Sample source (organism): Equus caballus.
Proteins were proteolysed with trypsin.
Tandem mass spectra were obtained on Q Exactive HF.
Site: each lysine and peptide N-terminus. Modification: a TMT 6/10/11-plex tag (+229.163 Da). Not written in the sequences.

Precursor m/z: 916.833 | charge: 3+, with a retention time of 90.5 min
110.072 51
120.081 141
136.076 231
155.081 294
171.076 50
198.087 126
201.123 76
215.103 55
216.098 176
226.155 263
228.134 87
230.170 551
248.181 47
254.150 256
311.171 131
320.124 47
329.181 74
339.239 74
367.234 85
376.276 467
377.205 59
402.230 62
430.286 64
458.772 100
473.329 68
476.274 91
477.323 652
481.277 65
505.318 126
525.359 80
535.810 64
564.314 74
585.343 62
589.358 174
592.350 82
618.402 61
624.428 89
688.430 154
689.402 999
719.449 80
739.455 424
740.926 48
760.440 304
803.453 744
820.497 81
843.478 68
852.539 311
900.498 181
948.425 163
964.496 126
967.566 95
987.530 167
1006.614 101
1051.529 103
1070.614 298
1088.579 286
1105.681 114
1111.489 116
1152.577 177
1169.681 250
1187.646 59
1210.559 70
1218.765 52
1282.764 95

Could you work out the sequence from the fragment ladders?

With a charge of 3+, the precursor at m/z 916.833 amounts to 2747.477 Da as a neutral molecule.

y ladder, starting at 19.018 for water plus a proton, read from the C-terminus:
y1 376.276: +357.258 = K(+229.16)
y2 477.323: +101.047 = T
y3 592.350: +115.027 = D
y4 689.402: +97.052 = P
y5 760.440: +71.038 = A
y7 964.496: +204.056 = a gap that may be C + T, or G + M(+15.99) (this step gives no order)
y8 1051.529: +87.033 = S
y9 1152.577: +101.048 = T
Step from the final y ion to the whole peptide (MH+): 1595.91 = an unresolved gap

b series from the N-terminal end, starting value H+ (1.007):
b1 377.205: +376.198 = M(+15.99) with the terminal +229.16
b2 476.274: +99.069 = V
b3 589.358: +113.084 = L/I
b4 688.430: +99.072 = V
b5 803.453: +115.023 = D
b ion 1070.614: +267.161 = an unresolved gap
b ion 1169.681: +99.067 = V
b ion 1282.764: +113.083 = L/I

Given the precursor mass, the b ion at 1282.764 and the y ion at 1152.577 break bonds that are 314.15 apart: a gap that may be Q + W (this step gives no order)

So far the sequence reads M[+15.9949]VLVD[267.161]VL[314.15]TS[204.056]APDTK, with masses in place of the unread parts. I and L are not distinguished.

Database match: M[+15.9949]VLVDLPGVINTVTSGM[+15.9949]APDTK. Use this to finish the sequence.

LPG accounts for the 267.161 gap (calc. 267.158).
NTV accounts for the 314.15 gap (calc. 314.159).
GM[+15.9949] accounts for the 204.056 gap (calc. 204.057).
Its calculated mass is 2747.485 Da, and the precursor gives 2747.477.

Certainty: near certain, 99%
Assigned peaks: 155.081 int. PG | 198.087 int. NT-H2O | 201.123 int. TV | 215.103 int. VD | 216.098 int. NT | 228.134 int. IN | 230.170 tag ion | 254.150 int. PGV | 311.171 int. INT-H2O | 329.181 int. INT | 367.234 int. LPGV | 376.276 y(1) | 377.205 b(1) | 476.274 b(2) | 477.323 y(2) | 481.277 int. PGVIN | 525.359 b(3)-CH4SO | 589.358 b(3) | 592.350 y(3) | 624.428 b(4)-CH4SO | 688.430 b(4) | 689.402 y(4) | 739.455 b(5)-CH4SO | 760.440 y(5) | 803.453 b(5) | 843.478 y(6)-CH4SO | 852.539 b(6)-CH4SO | 900.498 y(7)-CH4SO | 964.496 y(7) | 987.530 y(8)-CH4SO | 1006.614 b(8)-CH4SO | 1051.529 y(8) | 1070.614 b(8) | 1088.579 y(9)-CH4SO | 1105.681 b(9)-CH4SO | 1152.577 y(9) | 1169.681 b(9) | 1187.646 y(10)-CH4SO | 1218.765 b(10)-CH4SO | 1282.764 b(10)